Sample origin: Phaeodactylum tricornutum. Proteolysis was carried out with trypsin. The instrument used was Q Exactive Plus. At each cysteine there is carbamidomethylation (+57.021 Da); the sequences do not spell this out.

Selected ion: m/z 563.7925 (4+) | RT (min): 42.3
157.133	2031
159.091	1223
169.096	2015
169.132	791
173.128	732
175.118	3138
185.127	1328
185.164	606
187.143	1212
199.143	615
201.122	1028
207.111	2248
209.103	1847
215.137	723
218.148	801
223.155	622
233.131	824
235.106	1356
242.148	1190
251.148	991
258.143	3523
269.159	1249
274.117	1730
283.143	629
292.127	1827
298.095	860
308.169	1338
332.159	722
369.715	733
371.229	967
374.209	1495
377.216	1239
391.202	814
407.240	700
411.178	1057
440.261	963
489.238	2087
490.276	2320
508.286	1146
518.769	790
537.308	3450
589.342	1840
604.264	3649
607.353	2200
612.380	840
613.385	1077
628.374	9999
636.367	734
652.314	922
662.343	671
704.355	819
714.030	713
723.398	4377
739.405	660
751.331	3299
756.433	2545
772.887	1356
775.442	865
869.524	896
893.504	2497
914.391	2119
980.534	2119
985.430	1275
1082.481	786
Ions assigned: 218.148 is y2 | 518.769 is y9 2+ | 704.355 is y12 2+ | 772.887 is y13 2+ | 652.314 is y16 3+ | 185.127 is b2 | 201.122 is y2-NH3 | 157.133 is a2
Possible peptides:
1. LALCHIHLEEYREAVEAAK (90%)
PTMs: only the fixed ones
Chemical formula: C99H158N28O30S
Theoretical neutral mass: 2251.1419 Da
Precursor error: -0.5 ppm
Bond coverage: 6 of 18
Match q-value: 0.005
Protein: Clathrin heavy chain (CHC, B7G4Y3)